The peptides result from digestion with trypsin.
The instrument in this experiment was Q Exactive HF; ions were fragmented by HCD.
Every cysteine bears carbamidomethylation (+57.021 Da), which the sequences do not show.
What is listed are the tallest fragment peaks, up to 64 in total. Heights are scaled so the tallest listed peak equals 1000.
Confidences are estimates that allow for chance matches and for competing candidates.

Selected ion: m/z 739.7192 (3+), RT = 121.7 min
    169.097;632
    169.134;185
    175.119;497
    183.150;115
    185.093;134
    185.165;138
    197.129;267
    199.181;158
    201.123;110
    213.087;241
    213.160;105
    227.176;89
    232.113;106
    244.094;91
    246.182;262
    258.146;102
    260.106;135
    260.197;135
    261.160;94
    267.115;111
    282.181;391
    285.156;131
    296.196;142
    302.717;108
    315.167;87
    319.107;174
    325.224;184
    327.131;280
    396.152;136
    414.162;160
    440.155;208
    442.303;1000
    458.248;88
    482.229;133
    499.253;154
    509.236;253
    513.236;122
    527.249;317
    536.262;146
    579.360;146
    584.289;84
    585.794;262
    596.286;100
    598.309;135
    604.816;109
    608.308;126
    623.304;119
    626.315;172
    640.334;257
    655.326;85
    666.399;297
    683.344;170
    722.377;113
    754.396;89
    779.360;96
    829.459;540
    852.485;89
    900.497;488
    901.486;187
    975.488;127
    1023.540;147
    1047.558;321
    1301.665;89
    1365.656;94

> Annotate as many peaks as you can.
| m/z | ion |
|---|---|
| 169.134 | a(2) |
| 197.129 | b(2) |
| 246.182 | y(2) |
| 285.156 | IGN internal |
| 296.196 | PVV internal |
| 315.167 | NSI internal |
| 319.107 | GNM[Oxidation] internal |
| 327.131 | PDN internal |
| 414.162 | PDNS internal |
| 442.303 | y(4) |
| 513.236 | b(5) |
| 527.249 | PDNSI internal |
| 579.360 | y(5) |
| 608.308 | b(6)-H2O |
| 626.315 | b(6) |
| 640.334 | PDNSII internal |
| 666.399 | y(6) |
| 683.344 | y(12)^2+ |
| 722.377 | b(7)-NH3 |
| 829.459 | y(7) |
| 852.485 | b(8) |
| 900.497 | y(8) |
| 1023.540 | b(10) |
| 1047.558 | y(9) |
| 1301.665 | y(12)-CH4SO |
| 1365.656 | y(12) |

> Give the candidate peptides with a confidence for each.
1. VPDNSIIIGNM[Oxidation]FAYSHPVVK: 0.99

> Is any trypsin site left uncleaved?
No missed cleavages.

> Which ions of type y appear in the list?
y2, y4, y5, y6, y7, y8, y9 and y12.

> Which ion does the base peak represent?
What appears at m/z 442.303 is y(4), namely the last 4 residues (PVVK), charge 1+.

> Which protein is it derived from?
Ig-like domain-containing protein (zig-11, Q9BPN5, Caenorhabditis elegans), residues 119 to 138.